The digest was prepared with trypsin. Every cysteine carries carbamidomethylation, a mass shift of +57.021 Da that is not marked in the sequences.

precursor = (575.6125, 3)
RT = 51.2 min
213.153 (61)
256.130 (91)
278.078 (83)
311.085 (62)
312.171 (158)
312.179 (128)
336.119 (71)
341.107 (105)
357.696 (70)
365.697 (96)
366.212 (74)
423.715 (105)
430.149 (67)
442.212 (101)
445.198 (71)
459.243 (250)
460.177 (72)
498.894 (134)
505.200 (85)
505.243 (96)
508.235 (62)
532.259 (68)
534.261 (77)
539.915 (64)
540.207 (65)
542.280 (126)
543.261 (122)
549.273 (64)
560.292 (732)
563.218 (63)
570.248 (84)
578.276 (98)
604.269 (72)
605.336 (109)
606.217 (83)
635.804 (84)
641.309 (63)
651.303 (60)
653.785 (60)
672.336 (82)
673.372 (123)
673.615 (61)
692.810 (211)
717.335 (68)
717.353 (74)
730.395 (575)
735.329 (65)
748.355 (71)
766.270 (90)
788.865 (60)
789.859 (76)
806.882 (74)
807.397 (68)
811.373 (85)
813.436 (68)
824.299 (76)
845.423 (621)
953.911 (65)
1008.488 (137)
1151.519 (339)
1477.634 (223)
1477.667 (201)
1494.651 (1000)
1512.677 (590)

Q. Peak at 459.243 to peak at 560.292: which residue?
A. Observed 101.049, residue mass 101.048, matched to threonine (T).

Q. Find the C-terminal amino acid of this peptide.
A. Arginine, symbol R.

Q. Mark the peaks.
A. y2 312.18; internal YDG 336.12; y6^2 365.70; y3-NH3 442.21; y3 459.24; internal QDNF 505.20; internal DNFY 540.21; y4-H2O 542.28; y4-NH3 543.26; y4 560.29; y9^2 578.28; y5 673.37; y11^2 692.81; b6 717.35; y6 730.40; y7 845.42; y8 1008.49; y12-H2O 1494.65; y12 1512.68

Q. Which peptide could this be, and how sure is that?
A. LVQDNFYDGLTFHR
Posterior probability: 99%

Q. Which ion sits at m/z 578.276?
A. m/z 578.276 represents y9^2, namely the last 9 residues (FYDGLTFHR), charge 2+.

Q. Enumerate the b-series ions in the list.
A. b6.